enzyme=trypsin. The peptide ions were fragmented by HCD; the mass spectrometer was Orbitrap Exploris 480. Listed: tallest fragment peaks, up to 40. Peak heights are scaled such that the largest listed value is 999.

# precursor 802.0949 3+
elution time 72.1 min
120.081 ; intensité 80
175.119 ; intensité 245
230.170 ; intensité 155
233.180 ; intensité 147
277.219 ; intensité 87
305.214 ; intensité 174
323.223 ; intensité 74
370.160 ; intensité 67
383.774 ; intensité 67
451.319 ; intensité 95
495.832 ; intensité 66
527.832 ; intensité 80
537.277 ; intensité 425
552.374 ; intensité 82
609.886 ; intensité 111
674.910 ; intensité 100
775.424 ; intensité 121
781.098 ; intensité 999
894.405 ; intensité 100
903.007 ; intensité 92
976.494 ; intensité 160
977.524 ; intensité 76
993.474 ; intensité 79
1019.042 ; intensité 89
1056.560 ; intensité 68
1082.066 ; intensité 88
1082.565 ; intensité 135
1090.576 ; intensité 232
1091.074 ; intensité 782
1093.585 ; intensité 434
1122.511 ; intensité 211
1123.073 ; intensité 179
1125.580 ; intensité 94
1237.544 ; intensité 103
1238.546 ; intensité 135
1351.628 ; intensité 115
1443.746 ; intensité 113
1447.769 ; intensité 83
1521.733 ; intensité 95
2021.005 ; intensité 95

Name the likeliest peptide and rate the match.
(+304.21)-M(+15.99)K(+304.21)GLIDEVNQDFTNR
Confidence in the match: 99%

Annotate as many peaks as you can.
175.119 y1 | 537.277 y4 | 894.405 y7 | 993.474 y8 | 1122.511 y9 | 1237.544 y10 | 527.832 b4²⁺ | 120.081 Imm-F | 305.214 tag ion | 1238.546 y10+i

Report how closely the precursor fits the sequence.
m/z (calc) = 802.0977; error = -3.5 ppm.